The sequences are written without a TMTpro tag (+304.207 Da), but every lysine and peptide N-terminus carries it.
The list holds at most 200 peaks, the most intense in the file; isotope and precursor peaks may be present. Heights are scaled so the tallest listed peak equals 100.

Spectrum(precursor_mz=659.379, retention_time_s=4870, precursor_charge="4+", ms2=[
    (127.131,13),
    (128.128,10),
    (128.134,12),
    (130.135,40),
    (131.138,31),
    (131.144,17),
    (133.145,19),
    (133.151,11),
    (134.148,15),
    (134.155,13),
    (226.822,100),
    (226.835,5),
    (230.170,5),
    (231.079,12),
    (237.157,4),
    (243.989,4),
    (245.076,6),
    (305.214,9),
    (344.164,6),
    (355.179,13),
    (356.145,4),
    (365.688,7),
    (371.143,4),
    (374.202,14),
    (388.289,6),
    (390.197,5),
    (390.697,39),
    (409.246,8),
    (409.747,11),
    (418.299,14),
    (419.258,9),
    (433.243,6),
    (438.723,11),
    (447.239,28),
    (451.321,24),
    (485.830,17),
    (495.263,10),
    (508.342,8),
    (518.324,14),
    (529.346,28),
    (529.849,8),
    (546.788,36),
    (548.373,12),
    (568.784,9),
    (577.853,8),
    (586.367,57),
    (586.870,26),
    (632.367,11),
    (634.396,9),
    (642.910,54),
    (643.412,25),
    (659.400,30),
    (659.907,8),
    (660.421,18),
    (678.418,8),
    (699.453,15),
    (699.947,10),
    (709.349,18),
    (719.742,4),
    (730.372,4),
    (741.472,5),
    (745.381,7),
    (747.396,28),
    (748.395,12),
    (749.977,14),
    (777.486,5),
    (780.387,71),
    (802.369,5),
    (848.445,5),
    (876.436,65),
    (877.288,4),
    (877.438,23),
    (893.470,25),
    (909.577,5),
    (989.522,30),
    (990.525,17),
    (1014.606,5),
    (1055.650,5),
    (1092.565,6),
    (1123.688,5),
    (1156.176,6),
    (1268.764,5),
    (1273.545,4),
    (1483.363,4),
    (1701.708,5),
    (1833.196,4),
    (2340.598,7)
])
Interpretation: NVNDELM(ox)TLLNSSKK
Posterior probability: 99%
Alternatives: n/a
Mods: oxidation on M7
Calculated monoisotopic mass: 2633.4880 Da
Intensity explained: 51%
Backbone bonds with an ion: 13 of 14
Neutral mass: 2633.487 Da
Stretches of unproven order: S13-K14
Assigned peaks:
  876.44 b5
  586.37 y5(2+)
  642.91 y6(2+)
  130.14 reporter ion
  131.14 reporter ion
  989.52 b6
  747.40 b4
  529.35 y4(2+)
  586.87 y5(2+) iso1
  643.41 y6(2+) iso1
  451.32 y1
  877.44 b5 iso1
  133.15 reporter ion
  131.14 reporter ion
  485.83 y3(2+)
  990.53 b6 iso1
  134.15 reporter ion
  699.45 y7(2+)
  518.32 b2
  749.98 y8(2+)
  127.13 reporter ion
  134.16 reporter ion
  128.13 reporter ion
  748.40 b4 iso1
  133.15 reporter ion
  632.37 b3
  128.13 reporter ion
  419.26 b1
  305.21 whole tag
  634.40 y6-NH3(2+)
  577.85 y5-NH3(2+)
  529.85 y4(2+) iso1
  848.45 a5
  730.37 b4-NH3

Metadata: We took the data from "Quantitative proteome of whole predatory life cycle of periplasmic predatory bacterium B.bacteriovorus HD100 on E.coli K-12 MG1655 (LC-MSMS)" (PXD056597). Material from Bdellovibrio bacteriovorus HD100 was analysed. Sample conditions: strain: HD100 and K-12 MG1655; material: cell pellet; genotype: wild type; medium: Ca/HEPES buffer. Digest: trypsin. Tandem mass spectra were obtained on Orbitrap Fusion Lumos.